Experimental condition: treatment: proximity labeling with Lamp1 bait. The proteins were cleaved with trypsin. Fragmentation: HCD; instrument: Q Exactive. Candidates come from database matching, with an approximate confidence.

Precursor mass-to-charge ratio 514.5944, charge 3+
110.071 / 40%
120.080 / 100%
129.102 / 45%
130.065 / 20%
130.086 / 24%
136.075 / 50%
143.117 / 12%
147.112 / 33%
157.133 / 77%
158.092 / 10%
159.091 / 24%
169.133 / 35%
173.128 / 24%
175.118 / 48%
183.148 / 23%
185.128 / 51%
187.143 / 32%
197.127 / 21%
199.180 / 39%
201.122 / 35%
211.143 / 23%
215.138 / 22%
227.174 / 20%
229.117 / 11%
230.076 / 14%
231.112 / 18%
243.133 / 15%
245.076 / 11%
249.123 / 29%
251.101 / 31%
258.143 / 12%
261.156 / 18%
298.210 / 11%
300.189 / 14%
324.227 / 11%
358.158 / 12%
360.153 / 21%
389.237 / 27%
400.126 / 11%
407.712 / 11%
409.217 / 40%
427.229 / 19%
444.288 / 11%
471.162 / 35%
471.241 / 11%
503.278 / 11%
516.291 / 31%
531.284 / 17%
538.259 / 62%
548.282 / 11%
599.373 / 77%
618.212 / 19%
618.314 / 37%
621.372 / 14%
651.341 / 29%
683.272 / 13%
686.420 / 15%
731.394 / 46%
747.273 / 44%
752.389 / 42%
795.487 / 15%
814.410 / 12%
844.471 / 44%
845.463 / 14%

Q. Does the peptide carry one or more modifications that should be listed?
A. Yes, the peptide has oxidation on M1.

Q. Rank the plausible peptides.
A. M[+15.9949]HDAFEPVPILEK 0.99

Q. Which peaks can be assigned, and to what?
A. 110.071 immonium H | 120.080 immonium F | 129.102 y1-H2O | 130.065 y2-NH3(2+) | 130.086 y1-NH3 | 147.112 y1 | 258.143 y2-H2O | 300.189 y5(2+) | 324.227 int. PIL | 389.237 y3 | 400.126 b3 | 471.162 b4 | 599.373 y5 | 683.272 b6-CH4SO | 747.273 b6 | 795.487 y7
Probable co-eluting peptide: EFTLEFSR, 2+, precursor 514.76. Ions: 175.118 y1 | 409.217 y3 | 538.259 y4 | 651.341 y5 | 752.389 y6